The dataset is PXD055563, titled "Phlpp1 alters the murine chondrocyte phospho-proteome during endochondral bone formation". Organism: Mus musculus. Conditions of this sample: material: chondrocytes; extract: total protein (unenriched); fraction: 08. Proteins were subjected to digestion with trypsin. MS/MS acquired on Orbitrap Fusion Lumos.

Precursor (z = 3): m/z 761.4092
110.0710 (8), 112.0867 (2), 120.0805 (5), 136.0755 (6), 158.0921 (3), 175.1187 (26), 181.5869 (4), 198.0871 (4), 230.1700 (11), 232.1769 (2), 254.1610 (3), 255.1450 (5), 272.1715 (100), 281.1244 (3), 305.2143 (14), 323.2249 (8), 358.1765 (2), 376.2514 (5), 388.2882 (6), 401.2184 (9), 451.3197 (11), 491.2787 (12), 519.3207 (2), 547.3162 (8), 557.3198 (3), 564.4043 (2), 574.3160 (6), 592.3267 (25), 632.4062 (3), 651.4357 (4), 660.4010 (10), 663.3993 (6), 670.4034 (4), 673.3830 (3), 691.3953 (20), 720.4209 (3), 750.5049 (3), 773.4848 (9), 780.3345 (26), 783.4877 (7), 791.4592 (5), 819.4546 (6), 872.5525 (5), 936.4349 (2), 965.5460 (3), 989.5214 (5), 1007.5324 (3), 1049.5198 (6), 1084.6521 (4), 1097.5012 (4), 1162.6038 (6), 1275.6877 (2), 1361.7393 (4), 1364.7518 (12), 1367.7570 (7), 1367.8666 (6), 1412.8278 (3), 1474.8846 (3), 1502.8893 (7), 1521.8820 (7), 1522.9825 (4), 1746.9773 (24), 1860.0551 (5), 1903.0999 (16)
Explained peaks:
m/z 175.1187: y1
m/z 272.1715: y2
m/z 780.3345: y6
m/z 936.4349: y7
m/z 1049.5198: y8
m/z 1162.6038: y9
m/z 1275.6877: y10
m/z 376.2514: b1
m/z 491.2787: b2
m/z 592.3267: b3
m/z 691.3953: b4
m/z 819.4546: b5
m/z 1007.5324: b7
m/z 1502.8893: b11
m/z 1860.0551: b14
m/z 158.0921: y1-NH3
m/z 254.1610: y2-H2O
m/z 255.1450: y2-NH3
m/z 574.3160: b3-H2O
m/z 673.3830: b4-H2O
m/z 989.5214: b7-H2O
m/z 663.3993: a4
m/z 791.4592: a5
m/z 1474.8846: a11
m/z 358.1765: int. PPY
m/z 112.0867: immonium R-NH3
m/z 136.0755: immonium Y
m/z 305.2143: cleaved tag
ID: [+304.2071]-ADTVQSTILLRPPYC[+47.9847]PR
Match probability: 85%
Other contenders: other, 15%
Mods: a TMTpro tag on the N-terminus and trioxidation on C15 | Molecular formula: C93[13C]7H165N25[15N]2O31S | Protein match: Peptidyl-prolyl cis-trans isomerase FKBP10 (Fkbp10, Q61576) | Protein's organism: Mus musculus | Order not fixed by the main ion series: S6-T7, P12-Y14